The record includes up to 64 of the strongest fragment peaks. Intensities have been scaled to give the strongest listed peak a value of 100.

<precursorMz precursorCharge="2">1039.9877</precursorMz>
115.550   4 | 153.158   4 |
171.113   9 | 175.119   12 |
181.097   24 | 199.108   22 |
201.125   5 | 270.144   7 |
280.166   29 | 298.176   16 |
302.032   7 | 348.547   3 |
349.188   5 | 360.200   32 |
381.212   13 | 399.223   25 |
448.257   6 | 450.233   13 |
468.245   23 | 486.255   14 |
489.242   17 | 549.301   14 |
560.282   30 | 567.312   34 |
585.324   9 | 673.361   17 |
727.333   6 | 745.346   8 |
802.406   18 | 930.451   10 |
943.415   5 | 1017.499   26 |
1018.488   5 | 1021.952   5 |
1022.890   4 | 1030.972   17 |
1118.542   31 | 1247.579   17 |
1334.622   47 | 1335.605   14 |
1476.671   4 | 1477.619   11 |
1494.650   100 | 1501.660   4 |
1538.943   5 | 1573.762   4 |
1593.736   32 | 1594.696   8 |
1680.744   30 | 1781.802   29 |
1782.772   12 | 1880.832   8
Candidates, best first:
  PTVTSVC(cam)SETSQELAEGQR (99%)
Chemical formula: C83H139N25O35S
Backbone bonds with an ion: 16 of 18
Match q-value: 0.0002
Taxon: Homo sapiens
Order not fixed by the main ion series: P1-T2, G17-Q18
Annotated peaks: 175.119 -> y1, 360.200 -> y3, 489.242 -> y4, 560.282 -> y5, 673.361 -> y6, 802.406 -> y7, 930.451 -> y8, 1017.499 -> y9, 1118.542 -> y10, 1247.579 -> y11, 1334.622 -> y12, 1494.650 -> y13, 1593.736 -> y14, 1680.744 -> y15, 1781.802 -> y16, 199.108 -> b2, 298.176 -> b3, 399.223 -> b4, 486.255 -> b5, 585.324 -> b6, 745.346 -> b7, 1477.619 -> y13-17, 181.097 -> b2-18, 280.166 -> b3-18, 381.212 -> b4-18, 468.245 -> b5-18, 567.312 -> b6-18, 727.333 -> b7-18, 943.415 -> b9-18, 171.113 -> a2, 1030.972 -> parent-18^2, 201.125 -> int(TV)

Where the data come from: Sample species: Homo sapiens. Recorded for this sample: run type: pooled QC; method: Q Exactive HF-X, label-free data-dependent acquisition, unfractionated. enzyme=trypsin. For these spectra the fragmentation method was HCD.